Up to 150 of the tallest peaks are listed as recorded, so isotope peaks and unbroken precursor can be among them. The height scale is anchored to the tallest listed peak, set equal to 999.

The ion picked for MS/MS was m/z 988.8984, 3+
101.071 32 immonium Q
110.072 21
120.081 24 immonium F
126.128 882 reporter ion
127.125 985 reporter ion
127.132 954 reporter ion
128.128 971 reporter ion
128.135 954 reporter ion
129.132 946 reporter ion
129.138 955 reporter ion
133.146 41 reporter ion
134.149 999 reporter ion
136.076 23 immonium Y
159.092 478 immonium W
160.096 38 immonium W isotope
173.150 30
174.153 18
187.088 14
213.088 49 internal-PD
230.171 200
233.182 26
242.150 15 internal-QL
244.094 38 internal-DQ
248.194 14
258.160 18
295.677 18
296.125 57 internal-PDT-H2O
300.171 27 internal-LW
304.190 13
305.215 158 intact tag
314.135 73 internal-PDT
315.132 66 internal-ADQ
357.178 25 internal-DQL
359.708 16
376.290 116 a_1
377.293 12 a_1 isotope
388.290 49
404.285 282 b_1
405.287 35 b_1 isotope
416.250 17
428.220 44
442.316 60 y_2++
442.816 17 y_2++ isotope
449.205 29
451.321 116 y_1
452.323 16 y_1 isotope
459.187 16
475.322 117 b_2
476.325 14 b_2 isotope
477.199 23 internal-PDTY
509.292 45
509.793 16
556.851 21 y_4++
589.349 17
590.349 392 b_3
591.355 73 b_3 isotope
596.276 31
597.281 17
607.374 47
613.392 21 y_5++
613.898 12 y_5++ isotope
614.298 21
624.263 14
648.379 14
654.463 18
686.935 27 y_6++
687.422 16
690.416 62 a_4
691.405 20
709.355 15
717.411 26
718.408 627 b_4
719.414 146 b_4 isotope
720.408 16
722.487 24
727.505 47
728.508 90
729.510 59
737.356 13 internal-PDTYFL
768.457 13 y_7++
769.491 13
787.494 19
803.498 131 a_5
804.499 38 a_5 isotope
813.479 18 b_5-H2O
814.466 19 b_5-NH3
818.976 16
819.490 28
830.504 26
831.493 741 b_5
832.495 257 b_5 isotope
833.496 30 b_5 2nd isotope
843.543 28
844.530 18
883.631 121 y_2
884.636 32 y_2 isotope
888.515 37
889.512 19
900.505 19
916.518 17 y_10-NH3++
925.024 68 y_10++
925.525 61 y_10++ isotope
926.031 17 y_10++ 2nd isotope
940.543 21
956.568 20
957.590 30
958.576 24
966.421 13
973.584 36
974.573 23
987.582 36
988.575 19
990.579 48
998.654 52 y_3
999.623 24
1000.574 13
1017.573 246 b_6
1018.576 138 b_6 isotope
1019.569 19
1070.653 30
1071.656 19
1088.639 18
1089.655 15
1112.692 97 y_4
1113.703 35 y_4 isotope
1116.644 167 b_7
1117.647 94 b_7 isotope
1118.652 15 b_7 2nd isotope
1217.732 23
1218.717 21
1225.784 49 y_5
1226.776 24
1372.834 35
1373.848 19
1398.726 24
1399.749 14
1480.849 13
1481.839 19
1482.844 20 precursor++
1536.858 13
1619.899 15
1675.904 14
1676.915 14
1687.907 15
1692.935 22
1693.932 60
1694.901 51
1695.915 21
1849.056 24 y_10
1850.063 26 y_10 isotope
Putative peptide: [TMTpro]-VADQLWVPDTYFLNDK[TMTpro]K[TMTpro]
Estimated confidence: confident, 99%
Share of listed intensity explained: 86% | Bonds covered: 14 of 16 | Observed mass: 2963.673 Da | Stretches of unproven order: P8-T10

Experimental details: Sample from Mus musculus. Experimental condition: material: medial prefrontal cortex. Cleaved with trypsin. Instrument of acquisition: Orbitrap Fusion Lumos.